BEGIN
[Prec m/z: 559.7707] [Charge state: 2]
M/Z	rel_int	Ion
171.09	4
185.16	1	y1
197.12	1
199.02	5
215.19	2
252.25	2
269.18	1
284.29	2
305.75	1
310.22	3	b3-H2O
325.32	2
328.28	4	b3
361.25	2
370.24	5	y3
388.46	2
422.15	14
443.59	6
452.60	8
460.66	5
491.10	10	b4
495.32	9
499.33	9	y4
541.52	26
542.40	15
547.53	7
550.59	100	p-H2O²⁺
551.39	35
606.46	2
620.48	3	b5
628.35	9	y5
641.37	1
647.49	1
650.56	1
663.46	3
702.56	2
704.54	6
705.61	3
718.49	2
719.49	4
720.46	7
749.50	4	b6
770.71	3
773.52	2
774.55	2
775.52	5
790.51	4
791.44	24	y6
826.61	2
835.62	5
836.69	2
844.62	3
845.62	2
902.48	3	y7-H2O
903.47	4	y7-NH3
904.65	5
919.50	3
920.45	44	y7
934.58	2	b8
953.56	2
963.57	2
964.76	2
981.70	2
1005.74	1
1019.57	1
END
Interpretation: VVEYEEGQR[Label:13C(6)15N(4)] [99%]
Chemical formula: C41[13C]6H73N9[15N]4O18
Calculated mass: 1117.5279 Da
Precursor mass error: -1.0 ppm
Intensity explained: 49%
Cleavages seen: 6 of 8
From protein: 3-hydroxyacyl-[acyl-carrier-protein] dehydratase FabZ (fabZ, A6QIU3)
Residues: 26-34
Neutral mass: 1117.527 Da
Order taken from the database: G7-Q8

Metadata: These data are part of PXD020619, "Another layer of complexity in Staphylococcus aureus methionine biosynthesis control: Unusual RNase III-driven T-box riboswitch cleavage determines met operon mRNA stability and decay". In terms of species, the sample is from Staphylococcus aureus subsp. aureus str. Newman. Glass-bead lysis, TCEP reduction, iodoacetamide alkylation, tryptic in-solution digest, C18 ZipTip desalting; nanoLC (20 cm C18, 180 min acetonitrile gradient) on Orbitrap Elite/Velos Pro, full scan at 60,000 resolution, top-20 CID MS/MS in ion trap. Enzyme used for proteolysis: trypsin. Fragment tolerance: 0.5 m/z.